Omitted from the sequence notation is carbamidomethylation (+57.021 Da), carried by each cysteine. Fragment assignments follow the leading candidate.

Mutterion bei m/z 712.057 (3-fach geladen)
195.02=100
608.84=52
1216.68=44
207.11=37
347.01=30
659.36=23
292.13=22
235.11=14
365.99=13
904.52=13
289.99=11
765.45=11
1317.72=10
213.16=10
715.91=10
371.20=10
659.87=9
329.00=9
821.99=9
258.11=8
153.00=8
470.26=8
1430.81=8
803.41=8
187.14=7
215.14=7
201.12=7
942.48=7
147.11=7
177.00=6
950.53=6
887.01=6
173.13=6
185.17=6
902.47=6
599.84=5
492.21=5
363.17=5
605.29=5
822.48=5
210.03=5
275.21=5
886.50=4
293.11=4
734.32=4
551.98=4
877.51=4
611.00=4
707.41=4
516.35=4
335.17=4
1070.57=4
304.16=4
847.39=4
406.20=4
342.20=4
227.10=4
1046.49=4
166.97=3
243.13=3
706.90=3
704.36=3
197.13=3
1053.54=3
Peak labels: y1 +K = 147.11 | y2 +K = 275.21 | y5 +GAI = 516.35 | y12 = 1216.68 | y12(2+) = 608.84 | y13 +T = 1317.72 | y13(2+) = 659.36 | y14 +L = 1430.81 | y14(2+) = 715.91 | y15(2+) +V = 765.45 | y16(2+) +L = 821.99 | y17(2+) +E = 886.50 | y19(2+) +GA = 950.53 | b2 +AY = 235.11 | b3 +G = 292.13 | b4 +A = 363.17 | b5 +E = 492.21 | b6 +L = 605.29 | b7 +V = 704.36 | y12-H2O(2+) = 599.84 | y14-H2O(2+) = 706.90 | y17-H2O(2+) = 877.51 | a2 = 207.11 | a4 = 335.17 | internal LV-CO = 185.17 | internal LT-CO = 187.14 | internal LT-H2O = 197.13 | internal LV = 213.16 | internal LT = 215.14 | internal EL = 243.13 | internal GAE = 258.11 | internal ELV = 342.20 | internal GAEL = 371.20 | y14-H2O(2+) isotope = 707.41 | y17(2+) isotope = 887.01
Best candidate: AYGAELVLTPGSEAMKGAIKK (98%)
Modified residues: none
Formula: C95H160N24O29S
Monoisotopic mass: 2133.1504 Da
Cleavages seen: 11 of 20
From protein: Cysteine synthase (cysK, P63870)
Position in protein: 110-130
Taxon: Staphylococcus aureus
Residues the ladder does not order: A1-Y2, P10-K16, G17-I19

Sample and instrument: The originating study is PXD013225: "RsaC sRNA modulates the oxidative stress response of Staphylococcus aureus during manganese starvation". The sample was obtained from Staphylococcus aureus. Sample details: material: cytoplasmic proteins; method: label-free nanoLC-MS/MS. Protein cleavage by trypsin.